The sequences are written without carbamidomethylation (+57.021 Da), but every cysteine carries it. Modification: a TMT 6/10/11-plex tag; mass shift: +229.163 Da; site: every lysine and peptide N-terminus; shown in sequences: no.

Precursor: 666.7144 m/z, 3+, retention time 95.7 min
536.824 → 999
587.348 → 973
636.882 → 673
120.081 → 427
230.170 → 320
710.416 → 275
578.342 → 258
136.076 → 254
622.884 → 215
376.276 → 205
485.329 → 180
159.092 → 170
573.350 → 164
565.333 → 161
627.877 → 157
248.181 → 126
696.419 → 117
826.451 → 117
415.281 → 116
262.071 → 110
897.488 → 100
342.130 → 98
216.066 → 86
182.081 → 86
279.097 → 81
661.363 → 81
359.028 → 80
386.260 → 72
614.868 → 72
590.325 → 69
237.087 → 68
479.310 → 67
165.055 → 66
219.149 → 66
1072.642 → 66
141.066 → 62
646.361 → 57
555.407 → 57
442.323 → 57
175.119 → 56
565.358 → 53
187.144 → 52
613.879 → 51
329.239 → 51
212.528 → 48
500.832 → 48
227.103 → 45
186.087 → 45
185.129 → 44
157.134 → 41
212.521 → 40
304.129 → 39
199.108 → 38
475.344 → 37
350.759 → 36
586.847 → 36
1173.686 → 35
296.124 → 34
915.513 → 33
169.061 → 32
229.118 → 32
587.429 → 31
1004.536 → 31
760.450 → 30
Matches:
#1 KLEQDTVFVLANY - 0.99
Modified residues: only the fixed ones | Intensity explained: 60% | Backbone bonds with an ion: 10 of 12 | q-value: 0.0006 | Protein match: Alpha-1-antitrypsin 1-5 (Serpina1e, Q00898) | Precursor neutral mass: 1997.121 Da
What each peak is:
120.08 → Imm-F
136.08 → Imm-Y
157.13 → int LA-CO
182.08 → y1
185.13 → int LA
186.09 → int AN
230.17 → cleaved tag
279.10 → y2-NH3
296.12 → y2
350.76 → b2²⁺
415.28 → b3²⁺
479.31 → b4²⁺
536.82 → b5²⁺
578.34 → b6-H2O²⁺
587.35 → b6²⁺
587.43 → b1
627.88 → b7-H2O²⁺
636.88 → b7²⁺
710.42 → b8²⁺
1072.64 → b5
1173.69 → b6

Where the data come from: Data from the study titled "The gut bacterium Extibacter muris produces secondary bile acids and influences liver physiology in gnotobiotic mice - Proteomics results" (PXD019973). Sample source (organism): Mus musculus. Conditions of this sample: material: liver. Enzymatic digestion was performed using trypsin. The mass spectrometer used for acquisition was Q Exactive HF.